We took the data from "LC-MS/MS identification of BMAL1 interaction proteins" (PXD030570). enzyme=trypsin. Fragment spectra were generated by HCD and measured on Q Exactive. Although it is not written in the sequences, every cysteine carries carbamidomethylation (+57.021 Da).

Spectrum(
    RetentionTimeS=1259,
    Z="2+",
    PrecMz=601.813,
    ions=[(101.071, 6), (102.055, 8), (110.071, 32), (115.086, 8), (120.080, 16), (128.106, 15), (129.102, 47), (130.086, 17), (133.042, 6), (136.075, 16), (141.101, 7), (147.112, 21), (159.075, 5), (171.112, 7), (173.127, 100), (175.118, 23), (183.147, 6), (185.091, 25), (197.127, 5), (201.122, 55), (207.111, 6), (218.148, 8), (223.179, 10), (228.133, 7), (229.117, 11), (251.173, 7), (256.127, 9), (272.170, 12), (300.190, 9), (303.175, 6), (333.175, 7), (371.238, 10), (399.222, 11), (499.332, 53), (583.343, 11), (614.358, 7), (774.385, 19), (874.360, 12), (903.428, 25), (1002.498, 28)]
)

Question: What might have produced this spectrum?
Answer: SIVECDPVRK (high)

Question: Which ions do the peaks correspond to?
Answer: 102.055 -> E immonium; 129.102 -> y1-18; 130.086 -> y1-17; 133.042 -> C(cam) immonium; 147.112 -> y1; 173.127 -> a2; 197.127 -> int. PV; 201.122 -> b2; 229.117 -> int. VE; 300.190 -> b3; 499.332 -> y4; 614.358 -> y5; 774.385 -> y6; 903.428 -> y7; 1002.498 -> y8